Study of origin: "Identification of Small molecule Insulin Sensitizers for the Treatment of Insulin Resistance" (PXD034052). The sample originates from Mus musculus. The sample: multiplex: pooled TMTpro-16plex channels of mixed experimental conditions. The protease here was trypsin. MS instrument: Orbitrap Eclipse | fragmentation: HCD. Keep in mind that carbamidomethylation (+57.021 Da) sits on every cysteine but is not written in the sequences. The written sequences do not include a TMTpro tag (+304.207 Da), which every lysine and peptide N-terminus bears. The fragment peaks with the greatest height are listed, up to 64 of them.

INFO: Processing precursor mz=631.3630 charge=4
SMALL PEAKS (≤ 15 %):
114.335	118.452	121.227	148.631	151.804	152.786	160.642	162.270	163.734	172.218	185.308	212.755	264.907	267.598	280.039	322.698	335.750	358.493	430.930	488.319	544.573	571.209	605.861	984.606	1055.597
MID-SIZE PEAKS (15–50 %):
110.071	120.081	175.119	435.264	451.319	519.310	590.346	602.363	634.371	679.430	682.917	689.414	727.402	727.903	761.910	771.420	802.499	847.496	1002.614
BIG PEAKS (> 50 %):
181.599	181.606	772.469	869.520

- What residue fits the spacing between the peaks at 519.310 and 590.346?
  Gap: 71.036 | Match: alanine (A) | Residue mass: 71.037

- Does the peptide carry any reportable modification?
  No, none.

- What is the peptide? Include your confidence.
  {"VDAVLVTHAGADSLPGLNSLLR": "high"}

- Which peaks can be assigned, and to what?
  110.071 imm. H | 175.119 y1 | 435.264 y8^2+ | 488.319 y4 | 519.310 b2 | 590.346 b3 | 602.363 y5 | 605.861 b9^2+ | 634.371 b10^2+ | 689.414 b4 | 727.402 b12^2+ | 727.903 b12^2+ isotope | 761.910 b13-H2O^2+ | 772.469 y7 | 802.499 b5 | 869.520 y8 | 984.606 b7-H2O | 1002.614 b7